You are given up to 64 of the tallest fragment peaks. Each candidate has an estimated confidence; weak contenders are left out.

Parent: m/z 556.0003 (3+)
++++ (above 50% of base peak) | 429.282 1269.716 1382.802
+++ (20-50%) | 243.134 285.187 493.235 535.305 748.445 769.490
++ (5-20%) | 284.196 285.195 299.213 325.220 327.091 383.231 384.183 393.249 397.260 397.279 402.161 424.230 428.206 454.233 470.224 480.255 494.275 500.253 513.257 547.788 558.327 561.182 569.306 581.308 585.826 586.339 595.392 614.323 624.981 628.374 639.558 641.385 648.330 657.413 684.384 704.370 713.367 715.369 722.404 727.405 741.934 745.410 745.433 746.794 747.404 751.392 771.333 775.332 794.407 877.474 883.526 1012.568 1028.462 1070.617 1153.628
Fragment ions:
429.282	y4
769.490	y7
1012.568	y9
535.305	y10²⁺
585.826	y11²⁺
1269.716	y12
1382.802	y13
748.445	y14²⁺
284.196	b3
397.279	b4
1153.628	y11-NH3
402.161	internal TGNE
Putative peptide: VAILVTGNELVQPGKK
Confidence: secure
Precursor mass error: -2.1 ppm | Cleavages seen: 8 of 15 | Protein's organism: Flavobacterium johnsoniae | Measured neutral mass: 1664.979 Da | Order not fixed by the main ion series: V1-A2, N8-E9, L10-Q12, P13-K16

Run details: Source species: Flavobacterium johnsoniae. Sample details: medium: CYE medium. The protease here was trypsin. Instrument of acquisition: timsTOF Pro.